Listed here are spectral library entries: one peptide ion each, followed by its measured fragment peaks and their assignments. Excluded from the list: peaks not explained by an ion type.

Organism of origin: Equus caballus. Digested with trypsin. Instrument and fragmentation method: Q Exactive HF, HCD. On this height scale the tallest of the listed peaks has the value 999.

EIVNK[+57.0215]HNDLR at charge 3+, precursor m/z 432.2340
-----
[175.120,100] y1
[186.124,131] int(VN-CO)
[214.119,36] int(VN)
[215.139,575] a2
[225.124,45] b2-H2O
[243.135,40] b2
[288.203,999] y2
[300.167,34] int(NK[+57.0215])
[324.194,47] b3-H2O
[327.670,54] y5^2
[351.524,76] y8^3
[367.137,41] int(HND)
[403.232,72] y3
[411.223,194] y6-H2O^2
[420.230,184] y6^2
[426.230,271] precursor-H2O^3
[426.564,483] precursor-NH3^3
[468.737,73] y7-NH3^2
[477.249,325] y7^2
[495.246,54] b8-H2O^2
[495.749,57] b8-H2O^2+i
[517.274,279] y4
[526.783,353] y8^2
[654.332,355] y5
[839.447,37] y6
-----
How sure: strong

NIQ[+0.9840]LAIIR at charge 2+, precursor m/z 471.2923
-----
[158.092,12] y1-NH3
[175.119,101] y1
[200.139,884] a2
[211.108,26] b2-NH3
[215.139,24] int(IQ[+0.9840]-CO)
[228.133,221] b2
[228.155,114] y4-NH3^2
[243.134,28] int(IQ[+0.9840])
[271.177,44] y2-NH3
[288.204,53] y2
[314.171,34] int(Q[+0.9840]LA)
[340.153,15] b3-NH3
[357.178,75] b3
[384.261,14] y3-NH3
[401.287,74] y3
[585.409,396] y5
[714.450,999] y6
[827.533,14] y7
-----
How sure: very strong